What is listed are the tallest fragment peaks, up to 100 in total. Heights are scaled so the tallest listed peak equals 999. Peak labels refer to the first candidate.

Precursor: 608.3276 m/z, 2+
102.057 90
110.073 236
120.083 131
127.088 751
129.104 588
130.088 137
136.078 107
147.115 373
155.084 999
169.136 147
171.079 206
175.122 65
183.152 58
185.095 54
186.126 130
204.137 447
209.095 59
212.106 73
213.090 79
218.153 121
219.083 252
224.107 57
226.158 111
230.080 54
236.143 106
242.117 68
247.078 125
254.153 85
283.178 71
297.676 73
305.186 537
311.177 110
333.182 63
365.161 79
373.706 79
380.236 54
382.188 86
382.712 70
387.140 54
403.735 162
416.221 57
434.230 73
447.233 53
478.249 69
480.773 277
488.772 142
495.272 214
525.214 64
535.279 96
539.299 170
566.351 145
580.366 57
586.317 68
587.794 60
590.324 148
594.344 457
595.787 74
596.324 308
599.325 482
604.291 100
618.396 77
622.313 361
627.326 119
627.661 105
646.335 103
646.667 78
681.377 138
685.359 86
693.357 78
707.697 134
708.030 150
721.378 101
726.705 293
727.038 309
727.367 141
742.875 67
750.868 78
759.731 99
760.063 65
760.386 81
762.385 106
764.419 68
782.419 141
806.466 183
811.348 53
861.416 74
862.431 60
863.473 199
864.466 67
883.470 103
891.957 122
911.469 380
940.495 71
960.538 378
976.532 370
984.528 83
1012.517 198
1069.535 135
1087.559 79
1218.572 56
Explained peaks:
147.12 → y(1) +K
204.14 → y(2) +G
305.19 → y(3) +T
434.23 → y(4) +E
535.28 → y(5) +T
622.31 → y(6) +S
721.38 → y(7) +V
382.19 → b(4)
495.27 → b(5) +L
594.34 → b(6) +V
297.68 → b(6)++
681.38 → b(7) +S
782.42 → b(8) +T
911.47 → b(9) +E
1012.52 → b(10) +T
1069.54 → b(11) +G
129.10 → y(1)-H2O
130.09 → y(1)-NH3
186.13 → y(2)-H2O
416.22 → y(4)-H2O
365.16 → b(4)-NH3
478.25 → b(5)-NH3
764.42 → b(8)-H2O
382.71 → b(8)-H2O++
447.23 → b(9)-H2O++
566.35 → a(6)
883.47 → a(9)
984.53 → a(10)
599.33 → p-H2O++
102.06 → imm E
Assignment: RN(-nh3)GALVSTETGK (prob. 0.70)
Observed mass: 1214.641 Da

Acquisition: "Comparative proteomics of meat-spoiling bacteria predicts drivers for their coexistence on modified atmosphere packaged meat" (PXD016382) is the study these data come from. The sample: material: bacterial cells; medium: meat simulation medium; time: exponential growth phase. The protein sample was treated with trypsin for digestion. Fragmentation by HCD; spectra measured on Q Exactive HF-X.